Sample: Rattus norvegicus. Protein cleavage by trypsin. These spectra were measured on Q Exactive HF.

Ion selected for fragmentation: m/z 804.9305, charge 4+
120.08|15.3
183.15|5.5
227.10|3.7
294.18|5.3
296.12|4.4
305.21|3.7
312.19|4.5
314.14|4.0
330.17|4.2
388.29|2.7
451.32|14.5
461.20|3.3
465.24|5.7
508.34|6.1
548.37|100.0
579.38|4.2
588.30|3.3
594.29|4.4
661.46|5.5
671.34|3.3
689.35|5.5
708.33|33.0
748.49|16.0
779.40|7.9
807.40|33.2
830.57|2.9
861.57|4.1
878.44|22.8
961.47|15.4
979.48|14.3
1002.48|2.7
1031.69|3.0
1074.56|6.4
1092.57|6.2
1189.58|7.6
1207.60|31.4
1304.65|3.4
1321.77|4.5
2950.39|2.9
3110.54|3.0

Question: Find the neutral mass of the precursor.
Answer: Mass (neutral) 3215.693 Da, computed as (m/z − 1.00728) × 4.

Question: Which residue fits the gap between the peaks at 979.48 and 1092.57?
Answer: The residue matching the gap of 113.09 is leucine or isoleucine (L/I), residue mass 113.08.

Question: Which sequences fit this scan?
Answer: [TMTpro]-C[Carbamidomethyl]ENVATLDPITFETPESFISLPK[TMTpro]
Posterior probability: 0.99
Next best: n/a

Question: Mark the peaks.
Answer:
120.08 → imm. F
227.10 → int. PE
294.18 → int. PIT-H2O
296.12 → int. PES-H2O
305.21 → intact tag
312.19 → int. PIT
314.14 → int. PES
330.17 → int. TLD
451.32 → y1
461.20 → int. PESF
465.24 → b1
548.37 → y2
588.30 → int. PITFE
594.29 → b2
661.46 → y3
689.35 → int. PITFET
708.33 → b3
748.49 → y4
779.40 → a4
807.40 → b4
861.57 → y5
878.44 → b5
961.47 → b6-H2O
979.48 → b6
1074.56 → b7-H2O
1092.57 → b7
1189.58 → b8-H2O
1207.60 → b8
1304.65 → b9
1321.77 → y9

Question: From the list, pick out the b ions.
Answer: b1, b2, b3, b4, b5, b6, b7, b8 and b9.

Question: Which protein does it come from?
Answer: Neurexin-1 (Nrxn1, Q63372), residues 496 to 518 (shared; other genes: 1).

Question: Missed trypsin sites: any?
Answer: No missed cleavages.

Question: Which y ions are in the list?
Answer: y1, y2, y3, y4, y5 and y9.